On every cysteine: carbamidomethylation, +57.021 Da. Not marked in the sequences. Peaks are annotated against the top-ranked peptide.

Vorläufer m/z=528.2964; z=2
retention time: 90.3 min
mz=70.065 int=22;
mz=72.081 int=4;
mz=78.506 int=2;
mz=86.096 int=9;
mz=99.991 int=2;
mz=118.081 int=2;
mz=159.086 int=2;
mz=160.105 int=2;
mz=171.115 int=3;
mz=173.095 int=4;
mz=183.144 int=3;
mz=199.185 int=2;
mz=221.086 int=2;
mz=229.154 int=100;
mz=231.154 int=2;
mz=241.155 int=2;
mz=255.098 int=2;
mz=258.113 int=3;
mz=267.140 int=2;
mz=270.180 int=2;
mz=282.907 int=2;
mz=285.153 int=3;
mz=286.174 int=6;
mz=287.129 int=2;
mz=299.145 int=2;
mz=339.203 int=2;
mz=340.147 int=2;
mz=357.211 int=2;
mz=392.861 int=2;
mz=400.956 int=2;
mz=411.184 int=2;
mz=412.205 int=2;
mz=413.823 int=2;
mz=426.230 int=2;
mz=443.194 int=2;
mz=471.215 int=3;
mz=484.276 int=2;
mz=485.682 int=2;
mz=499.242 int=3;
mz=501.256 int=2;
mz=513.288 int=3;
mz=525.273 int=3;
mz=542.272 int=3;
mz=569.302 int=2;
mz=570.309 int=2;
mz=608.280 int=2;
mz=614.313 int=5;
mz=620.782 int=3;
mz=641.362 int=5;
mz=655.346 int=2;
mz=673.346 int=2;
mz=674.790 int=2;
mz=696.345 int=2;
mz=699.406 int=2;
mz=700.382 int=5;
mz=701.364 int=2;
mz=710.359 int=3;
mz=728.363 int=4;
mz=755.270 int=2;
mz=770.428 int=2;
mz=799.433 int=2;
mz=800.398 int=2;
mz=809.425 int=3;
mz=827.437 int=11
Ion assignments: imm(P) (70.065), imm(V) (72.081), imm(L/I) (86.096), b_2 (173.095), y_2 (229.154), internal AGGV (285.153), b_3 (286.174), b_4-H2O (339.203), b_4 (357.211), b_5-H2O (525.273), b_8-H2O (710.359), b_8 (728.363), y_8 (770.428), b_9-H2O (809.425), b_9 (827.437)
Peptide call: TALAWAGGVPI (very strong)
Elemental formula: C50H78N12O13
Precursor error: -2.7 ppm
Explained intensity: 62%
Backbone bonds with an ion: 5 of 10
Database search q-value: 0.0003
Protein: Succinate dehydrogenase (sdhD, I3R8D7)
Stretches of unproven order: T1-A2, W5-G8, P10-I11

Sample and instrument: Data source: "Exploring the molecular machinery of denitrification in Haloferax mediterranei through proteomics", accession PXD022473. The material is from Haloferax mediterranei ATCC 33500. The sample: strain: R-4 (ATCC 33500); material: membrane fraction (detergent micelles); genotype: wild type; treatment: anaerobic with 50 mM nitrate (denitrifying); time: 6 days anaerobic incubation; medium: 20% salt water with 0.5% yeast extract; extract: Triton X-100 solubilised membrane proteins; method: reversed-phase peptide LC, positive ESI QTOF, Auto MS/MS. Protein digestion was performed with trypsin. MS2 fragmentation method: CID.